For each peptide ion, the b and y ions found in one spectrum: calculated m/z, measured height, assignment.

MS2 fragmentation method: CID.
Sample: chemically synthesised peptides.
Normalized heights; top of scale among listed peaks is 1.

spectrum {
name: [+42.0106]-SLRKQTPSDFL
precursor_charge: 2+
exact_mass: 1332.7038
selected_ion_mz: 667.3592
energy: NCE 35
Peak	m/z (Th)	Intensity	ion
1	279.170	0.04	y(2)
2	378.722	0.01	b(6)++
3	399.235	0.09	b(3)
4	427.248	0.01	b(7)++
5	470.764	0.05	b(8)++
6	481.229	0.01	y(4)
7	527.330	0.11	b(4)
8	528.278	1.00	b(9)++
9	546.296	0.03	y(9)++
10	578.282	0.35	y(5)
11	601.812	0.26	b(10)++
12	602.838	0.05	y(10)++
13	655.389	0.17	b(5)
14	679.330	0.06	y(6)
15	756.436	0.36	b(6)
16	807.388	0.02	y(7)
17	853.489	0.02	b(7)
18	935.483	0.04	y(8)
19	940.521	0.03	b(8)
20	1055.548	0.09	b(9)
}

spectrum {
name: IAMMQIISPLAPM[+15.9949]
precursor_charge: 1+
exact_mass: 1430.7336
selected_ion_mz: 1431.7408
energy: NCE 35
Peak	m/z (Th)	Intensity	ion
1	544.280	0.06	y(5)
2	575.268	0.01	b(5)
3	631.312	0.07	y(6)
4	688.352	0.04	b(6)
5	744.396	0.01	y(7)
6	801.436	0.03	b(7)
7	857.480	0.02	y(8)
8	888.468	0.06	b(8)
9	985.521	0.05	b(9)
10	1098.605	0.12	b(10)
11	1169.642	1.00	b(11)
12	1266.695	0.02	b(12)
}

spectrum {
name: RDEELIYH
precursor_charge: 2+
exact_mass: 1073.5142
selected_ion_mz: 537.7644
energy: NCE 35
Peak	m/z (Th)	Intensity	ion
1	156.077	0.12	y(1)
2	272.135	0.02	b(2)
3	273.158	0.02	y(4)++
4	319.140	0.31	y(2)
5	401.178	0.03	b(3)
6	432.224	0.04	y(3)
7	460.230	0.02	b(7)++
8	530.221	0.04	b(4)
9	545.308	0.02	y(4)
10	643.305	0.16	b(5)
11	674.351	0.08	y(5)
12	756.389	0.74	b(6)
13	803.393	0.02	y(6)
14	918.420	0.02	y(7)
15	919.452	1.00	b(7)
}

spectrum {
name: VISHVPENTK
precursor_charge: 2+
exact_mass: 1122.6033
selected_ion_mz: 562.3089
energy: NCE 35
Peak	m/z (Th)	Intensity	ion
1	213.160	0.05	b(2)
2	248.160	0.01	y(2)
3	300.192	0.02	b(3)
4	362.203	0.05	y(3)
5	412.717	0.16	y(7)++
6	437.251	0.13	b(4)
7	438.732	0.03	b(8)++
8	456.233	1.00	y(8)++
9	491.246	0.03	y(4)
10	512.775	0.14	y(9)++
11	536.319	0.47	b(5)
12	588.299	0.91	y(5)
13	633.372	0.01	b(6)
14	687.367	0.31	y(6)
15	762.414	0.04	b(7)
16	824.426	0.08	y(7)
17	876.457	0.03	b(8)
18	911.458	0.30	y(8)
19	977.505	0.03	b(9)
}

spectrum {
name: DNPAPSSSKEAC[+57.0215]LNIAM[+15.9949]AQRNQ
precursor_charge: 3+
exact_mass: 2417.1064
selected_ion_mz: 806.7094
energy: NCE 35
Peak	m/z (Th)	Intensity	ion
1	230.077	0.02	b(2)
2	261.119	0.04	y(2)
3	308.662	0.02	y(5)++
4	327.130	0.05	b(3)
5	382.179	0.03	y(6)++
6	398.167	0.16	b(4)
7	417.220	0.20	y(3)
8	417.698	0.09	y(7)++
9	442.709	0.01	b(9)++
10	474.240	0.03	y(8)++
11	495.220	0.02	b(5)
12	507.230	0.01	b(10)++
13	531.261	0.04	y(9)++
14	542.749	0.01	b(11)++
15	545.279	0.15	y(4)
16	582.252	0.02	b(6)
17	587.803	0.03	y(10)++
18	616.316	0.14	y(5)
19	622.764	0.03	b(12)++
20	667.819	0.03	y(11)++
21	669.284	0.05	b(7)
22	679.306	0.10	b(13)++
23	703.337	0.06	y(12)++
24	736.328	0.09	b(14)++
25	756.316	0.07	b(8)
26	763.352	0.22	y(6)
27	767.859	0.14	y(13)++
28	792.870	0.47	b(15)++
29	828.388	0.12	b(16)++
30	831.906	0.03	y(14)++
31	834.389	0.27	y(7)
32	875.422	0.02	y(15)++
33	884.411	0.03	b(9)
34	901.906	0.08	b(17)++
35	918.938	0.05	y(16)++
36	937.425	0.27	b(18)++
37	947.473	0.10	y(8)
38	962.454	0.04	y(17)++
39	1001.454	0.47	b(19)++
40	1010.981	1.00	y(18)++
41	1013.453	0.08	b(10)
42	1046.499	0.06	y(19)++
43	1061.516	0.06	y(9)
44	1079.504	0.70	b(20)++
45	1084.491	0.04	b(11)
46	1095.026	0.24	y(20)++
47	1136.526	0.24	b(21)++
48	1152.047	0.03	y(21)++
49	1174.600	0.01	y(10)
50	1244.521	0.01	b(12)
51	1357.605	0.02	b(13)
}

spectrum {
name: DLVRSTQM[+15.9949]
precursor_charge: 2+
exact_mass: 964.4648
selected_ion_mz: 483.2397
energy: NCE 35
Peak	m/z (Th)	Intensity	ion
1	166.053	0.47	y(1)
2	229.118	0.44	b(2)
3	242.648	0.03	b(4)++
4	294.112	0.17	y(2)
5	328.187	0.19	b(3)
6	336.687	0.01	b(6)++
7	369.184	0.22	y(6)++
8	395.159	0.13	y(3)
9	400.717	0.19	b(7)++
10	425.726	0.05	y(7)++
11	571.320	0.17	b(5)
12	638.293	0.65	y(5)
13	672.367	0.26	b(6)
14	737.361	0.61	y(6)
15	800.426	1.00	b(7)
}

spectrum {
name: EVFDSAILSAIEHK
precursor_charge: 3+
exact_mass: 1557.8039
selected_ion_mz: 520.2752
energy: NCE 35
Peak	m/z (Th)	Intensity	ion
1	455.771	0.02	y(8)++
2	491.214	0.09	b(4)
3	534.806	0.28	y(10)++
4	592.320	0.87	y(11)++
5	665.854	1.00	y(12)++
}